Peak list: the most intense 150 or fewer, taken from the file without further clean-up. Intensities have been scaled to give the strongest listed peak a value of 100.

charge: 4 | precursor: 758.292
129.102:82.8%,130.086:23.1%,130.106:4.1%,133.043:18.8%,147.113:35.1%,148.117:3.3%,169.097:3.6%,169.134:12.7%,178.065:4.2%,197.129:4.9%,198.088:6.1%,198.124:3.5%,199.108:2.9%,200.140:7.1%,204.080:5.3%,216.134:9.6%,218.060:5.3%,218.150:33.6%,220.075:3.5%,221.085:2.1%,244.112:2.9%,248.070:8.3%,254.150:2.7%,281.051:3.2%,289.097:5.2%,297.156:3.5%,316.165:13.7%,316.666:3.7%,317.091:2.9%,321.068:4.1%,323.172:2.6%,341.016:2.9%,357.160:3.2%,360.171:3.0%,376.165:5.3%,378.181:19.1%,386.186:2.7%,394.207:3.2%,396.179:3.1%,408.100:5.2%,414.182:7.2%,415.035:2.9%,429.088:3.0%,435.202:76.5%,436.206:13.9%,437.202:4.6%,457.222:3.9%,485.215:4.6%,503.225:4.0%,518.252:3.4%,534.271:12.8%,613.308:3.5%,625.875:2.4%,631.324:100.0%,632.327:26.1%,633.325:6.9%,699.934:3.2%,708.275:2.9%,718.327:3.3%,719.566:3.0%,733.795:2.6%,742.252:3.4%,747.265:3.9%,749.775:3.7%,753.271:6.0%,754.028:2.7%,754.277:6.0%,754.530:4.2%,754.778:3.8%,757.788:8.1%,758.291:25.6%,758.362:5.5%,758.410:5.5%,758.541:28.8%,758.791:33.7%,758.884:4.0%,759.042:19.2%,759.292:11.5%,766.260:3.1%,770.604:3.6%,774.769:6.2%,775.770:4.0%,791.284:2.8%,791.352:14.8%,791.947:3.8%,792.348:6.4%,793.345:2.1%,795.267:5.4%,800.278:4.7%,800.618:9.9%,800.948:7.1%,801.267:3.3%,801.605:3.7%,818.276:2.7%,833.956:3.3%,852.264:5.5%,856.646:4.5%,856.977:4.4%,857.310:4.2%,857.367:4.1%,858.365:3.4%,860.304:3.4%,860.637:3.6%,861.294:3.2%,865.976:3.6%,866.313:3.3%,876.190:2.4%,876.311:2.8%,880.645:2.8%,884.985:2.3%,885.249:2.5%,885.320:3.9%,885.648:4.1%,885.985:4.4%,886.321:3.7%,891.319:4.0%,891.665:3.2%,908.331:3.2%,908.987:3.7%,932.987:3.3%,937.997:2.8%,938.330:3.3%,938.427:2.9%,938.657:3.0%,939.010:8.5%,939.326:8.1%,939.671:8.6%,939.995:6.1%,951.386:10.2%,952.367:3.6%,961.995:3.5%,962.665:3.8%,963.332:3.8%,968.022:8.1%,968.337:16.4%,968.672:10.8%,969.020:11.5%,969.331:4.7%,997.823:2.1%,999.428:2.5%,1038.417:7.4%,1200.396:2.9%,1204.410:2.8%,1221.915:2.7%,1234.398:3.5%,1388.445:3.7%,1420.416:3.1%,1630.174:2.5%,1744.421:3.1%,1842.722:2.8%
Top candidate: (+42.01)-C(+57.02)KEC(+57.02)KC(+57.02)TSC(+57.02)KKC(+57.02)C(+57.02)C(+57.02)SC(+57.02)C(+57.02)PVGC(+57.02)AK
Confidence: 0.90
Modified residues: acetylation on the N-terminus, carbamidomethylation on C1, carbamidomethylation on C4, carbamidomethylation on C6, carbamidomethylation on C9, carbamidomethylation on C12, carbamidomethylation on C13, carbamidomethylation on C14, carbamidomethylation on C16, carbamidomethylation on C17 and carbamidomethylation on C21; Monoisotopic mass: 3029.1365 Da; Explained intensity: 63%; Backbone bonds with an ion: 10 of 22; Protein: Metallothionein-1B (MT1B, P07438); Order not fixed by the main ion series: C1-C6, T7-C14
Peak assignments: 129.102 [y1-H2O] | 130.086 [y1-NH3] | 130.106 [y1-H2O iso1] | 133.043 [C(cam) immonium] | 147.113 [y1] | 148.117 [y1 iso1] | 169.134 [int. PV-CO] | 197.129 [int. PV] | 200.140 [y2-H2O] | 218.060 [int. GC(+57.02)] | 218.150 [y2] | 220.075 [int. SC(+57.02)-CO] | 248.070 [int. SC(+57.02)] | 254.150 [int. PVG] | 289.097 [int. GC(+57.02)A] | 316.165 [y6++] | 316.666 [y6++ iso1] | 321.068 [int. C(+57.02)C(+57.02)] | 357.160 [int. C(+57.02)PV] | 360.171 [y3-H2O] | 376.165 [int. SC(+57.02)K] | 378.181 [y3] | 396.179 [y7++] | 408.100 [int. C(+57.02)C(+57.02)S] | 414.182 [int. C(+57.02)PVG] | 435.202 [y4] | 436.206 [y4 iso1] | 485.215 [int. PVGC(+57.02)A] | 534.271 [y5] | 631.324 [y6] | 632.327 [y6 iso1] | 633.325 [y6 iso2] | 708.275 [y17+++] | 747.265 [b16+++] | 754.028 [prec-NH3++++] | 754.277 [prec-NH3++++ iso1] | 754.530 [prec-NH3++++ iso2] | 754.778 [prec-NH3++++ iso3] | 758.291 [prec++++] | 758.541 [prec++++ iso1] | 758.791 [prec++++ iso2] | 759.042 [prec++++ iso3] | 791.352 [y7] | 800.618 [b17+++] | 800.948 [b17+++ iso1] | 891.319 [b6-NH3] | 951.386 [y8] | 1038.417 [y9]

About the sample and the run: The biological source of the sample is Homo sapiens. The sample: clinical group: histologically normal; time: fetal; material: liver; extract: basic reversed-phase peptide fractionation; method: basic reversed-phase fractionation, LTQ Orbitrap Elite; fraction: 05. Digestion: trypsin. Ions fragmented via HCD.